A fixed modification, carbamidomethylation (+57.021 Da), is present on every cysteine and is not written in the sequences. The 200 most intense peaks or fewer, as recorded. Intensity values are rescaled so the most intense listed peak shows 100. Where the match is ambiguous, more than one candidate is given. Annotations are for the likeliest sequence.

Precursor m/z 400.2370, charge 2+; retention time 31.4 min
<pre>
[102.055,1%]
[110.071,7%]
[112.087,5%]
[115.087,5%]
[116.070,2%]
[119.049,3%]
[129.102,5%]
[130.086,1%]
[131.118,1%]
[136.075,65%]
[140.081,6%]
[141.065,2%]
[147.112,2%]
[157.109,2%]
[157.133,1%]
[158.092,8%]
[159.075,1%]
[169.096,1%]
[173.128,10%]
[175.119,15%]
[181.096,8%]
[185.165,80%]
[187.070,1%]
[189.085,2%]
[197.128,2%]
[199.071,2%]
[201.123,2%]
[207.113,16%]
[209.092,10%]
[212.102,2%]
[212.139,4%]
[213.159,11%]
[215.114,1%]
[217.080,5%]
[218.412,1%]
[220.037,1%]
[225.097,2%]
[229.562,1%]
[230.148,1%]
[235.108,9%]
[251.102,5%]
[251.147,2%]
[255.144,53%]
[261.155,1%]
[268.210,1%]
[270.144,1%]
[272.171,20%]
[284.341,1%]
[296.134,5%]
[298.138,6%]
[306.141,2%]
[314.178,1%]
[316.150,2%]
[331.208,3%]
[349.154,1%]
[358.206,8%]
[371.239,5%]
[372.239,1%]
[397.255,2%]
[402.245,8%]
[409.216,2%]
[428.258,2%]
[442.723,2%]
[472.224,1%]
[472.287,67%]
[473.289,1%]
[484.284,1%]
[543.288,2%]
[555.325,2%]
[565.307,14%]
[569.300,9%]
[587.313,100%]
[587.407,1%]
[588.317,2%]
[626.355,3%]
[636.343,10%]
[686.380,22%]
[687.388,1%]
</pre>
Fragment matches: 175.119 is y(1), 272.171 is y(2), 371.239 is y(3), 472.287 is y(4), 587.313 is y(5), 686.380 is y(6), 213.159 is b(2), 157.109 is y(1)-H2O, 158.092 is y(1)-NH3, 255.144 is y(2)-NH3, 569.300 is y(5)-H2O, 185.165 is a(2), 173.128 is int TV-CO, 189.085 is int DT-CO, 197.128 is int VP, 199.071 is int DT-H2O, 201.123 is int TV, 217.080 is int DT, 298.138 is int VDT-H2O, 316.150 is int VDT, 112.087 is immonium R-NH3, 372.239 is y(3) 13C, 473.289 is y(4) 13C, 588.317 is y(5) 13C, 687.388 is y(6) 13C
Top candidate: LVDTVPR
Conf.: high, 99%
Molecular formula: C35H62N10O11
Calculated mass: 798.4600 Da
Precursor error: -0.6 ppm
Matched intensity: 64%
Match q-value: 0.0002
Source protein: Uncharacterized protein (HMPREF9195_01868, A0AA87NLK1)
Residues: 177-183
Residues the ladder does not order: none
Further peaks fit a co-eluting peptide: YAYAVGR (2+, m/z 400.21): 235.108 is b(2), 331.208 is y(3), 402.245 is y(4), 565.307 is y(5), 636.343 is y(6)

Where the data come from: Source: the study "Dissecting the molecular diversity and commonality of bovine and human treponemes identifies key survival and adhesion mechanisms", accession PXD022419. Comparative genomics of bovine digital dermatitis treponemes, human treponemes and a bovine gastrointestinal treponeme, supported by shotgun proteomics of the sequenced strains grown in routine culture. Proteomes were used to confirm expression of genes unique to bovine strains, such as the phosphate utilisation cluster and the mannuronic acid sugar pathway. Experimental condition: material: cell pellet. The enzyme used for digestion was trypsin. The mass spectrometer used for acquisition was Q Exactive.